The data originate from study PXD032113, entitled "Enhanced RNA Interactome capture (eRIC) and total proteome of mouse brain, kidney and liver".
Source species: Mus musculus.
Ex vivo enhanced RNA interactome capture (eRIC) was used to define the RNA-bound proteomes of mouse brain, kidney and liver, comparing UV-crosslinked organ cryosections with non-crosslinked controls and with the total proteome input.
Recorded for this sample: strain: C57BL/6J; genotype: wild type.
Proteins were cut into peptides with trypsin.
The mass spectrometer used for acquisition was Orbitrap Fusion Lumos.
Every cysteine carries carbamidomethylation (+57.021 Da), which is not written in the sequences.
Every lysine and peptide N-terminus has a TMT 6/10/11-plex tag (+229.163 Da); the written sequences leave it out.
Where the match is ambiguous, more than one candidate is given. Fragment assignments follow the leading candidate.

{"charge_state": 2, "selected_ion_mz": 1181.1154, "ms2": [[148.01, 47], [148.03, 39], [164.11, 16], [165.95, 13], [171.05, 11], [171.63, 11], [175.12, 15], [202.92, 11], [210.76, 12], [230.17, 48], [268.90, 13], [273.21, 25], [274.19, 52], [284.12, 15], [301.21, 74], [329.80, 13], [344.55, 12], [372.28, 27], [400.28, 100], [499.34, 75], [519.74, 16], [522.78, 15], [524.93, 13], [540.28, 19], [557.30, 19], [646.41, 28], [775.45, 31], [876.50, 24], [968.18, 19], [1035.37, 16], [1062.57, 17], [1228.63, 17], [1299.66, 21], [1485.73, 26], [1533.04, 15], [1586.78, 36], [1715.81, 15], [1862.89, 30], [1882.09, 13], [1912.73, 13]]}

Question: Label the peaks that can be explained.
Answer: 175.12 y1, 274.19 y2, 557.30 y5, 1228.63 y14, 1299.66 y15, 1485.73 y17, 1586.78 y18, 1715.81 y19, 1862.89 y20, 301.21 b1, 400.28 b2, 499.34 b3, 646.41 b4, 775.45 b5, 876.50 b6, 1062.57 b8, 540.28 y5-17, 273.21 a1, 372.28 a2, 284.12 int. PGE, 230.17 tag ion

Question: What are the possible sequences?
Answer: AVVFETGEAGAASGAGSLPGEVR (near certain)

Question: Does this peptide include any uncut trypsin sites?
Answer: It has none.

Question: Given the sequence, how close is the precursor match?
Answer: Expected m/z 1181.1160; deviation -0.5 ppm.

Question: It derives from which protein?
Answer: Microtubule-associated protein 1A (Map1a, Q9QYR6), residues 1090 to 1112.